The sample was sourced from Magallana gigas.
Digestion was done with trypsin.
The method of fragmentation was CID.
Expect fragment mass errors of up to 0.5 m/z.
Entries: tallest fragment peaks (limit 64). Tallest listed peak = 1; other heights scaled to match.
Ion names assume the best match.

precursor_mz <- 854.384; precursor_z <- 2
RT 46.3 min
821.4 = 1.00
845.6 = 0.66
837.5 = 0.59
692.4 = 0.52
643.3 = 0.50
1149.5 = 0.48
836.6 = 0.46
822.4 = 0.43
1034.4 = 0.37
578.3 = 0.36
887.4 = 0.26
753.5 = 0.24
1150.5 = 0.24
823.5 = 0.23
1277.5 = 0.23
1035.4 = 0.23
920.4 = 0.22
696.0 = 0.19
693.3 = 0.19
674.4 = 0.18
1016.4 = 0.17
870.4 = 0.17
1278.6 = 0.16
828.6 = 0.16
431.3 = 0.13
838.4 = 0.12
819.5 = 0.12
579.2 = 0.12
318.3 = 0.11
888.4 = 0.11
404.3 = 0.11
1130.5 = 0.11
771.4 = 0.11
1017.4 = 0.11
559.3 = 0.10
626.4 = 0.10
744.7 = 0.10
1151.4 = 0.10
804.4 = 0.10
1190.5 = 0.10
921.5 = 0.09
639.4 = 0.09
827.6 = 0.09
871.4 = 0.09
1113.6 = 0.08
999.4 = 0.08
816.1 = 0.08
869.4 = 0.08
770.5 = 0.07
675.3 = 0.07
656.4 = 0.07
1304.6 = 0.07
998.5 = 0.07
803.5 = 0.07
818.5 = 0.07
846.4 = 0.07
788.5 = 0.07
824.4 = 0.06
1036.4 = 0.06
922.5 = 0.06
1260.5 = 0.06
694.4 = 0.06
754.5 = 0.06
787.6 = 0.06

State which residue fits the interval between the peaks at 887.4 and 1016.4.
The gap amounts to 129.0; the matching residue is glutamate (E) at residue mass 129.0.

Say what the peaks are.
m/z 404.3: y3
m/z 431.3: b4
m/z 559.3: b5
m/z 578.3: y4
m/z 579.2: y4 iso1
m/z 639.4: y10^2
m/z 656.4: b6-H2O
m/z 674.4: b6
m/z 692.4: y5
m/z 693.3: y5 iso1
m/z 696.0: y11^2
m/z 753.5: y12^2
m/z 788.5: b7
m/z 821.4: y6
m/z 822.4: y6 iso1
m/z 845.6: p-H2O^2
m/z 869.4: b8-H2O
m/z 870.4: b8-NH3
m/z 871.4: b8-NH3 iso1
m/z 887.4: b8
m/z 888.4: b8 iso1
m/z 920.4: y7
m/z 921.5: y7 iso1
m/z 998.5: b9-H2O
m/z 999.4: b9-NH3
m/z 1016.4: b9
m/z 1034.4: y8
m/z 1035.4: y8 iso1
m/z 1130.5: b10
m/z 1149.5: y9
m/z 1150.5: y9 iso1
m/z 1260.5: y10-NH3
m/z 1277.5: y10
m/z 1278.6: y10 iso1
m/z 1304.6: b11

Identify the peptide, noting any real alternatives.
TTDLQDNVENC[Propionamide]QTR, 0.90

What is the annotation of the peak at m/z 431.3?
At m/z 431.3 the ion is b4, which denotes the first 4 residues (TTDL), charge 1+.

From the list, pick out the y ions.
y3, y4, y5, y6, y7, y8, y9, y10, y11 and y12.

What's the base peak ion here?
Peak at m/z 821.4, assigned y6: the last 6 residues (ENCQTR), charge 1+.

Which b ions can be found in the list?
b4, b5, b6, b7, b8, b9, b10 and b11.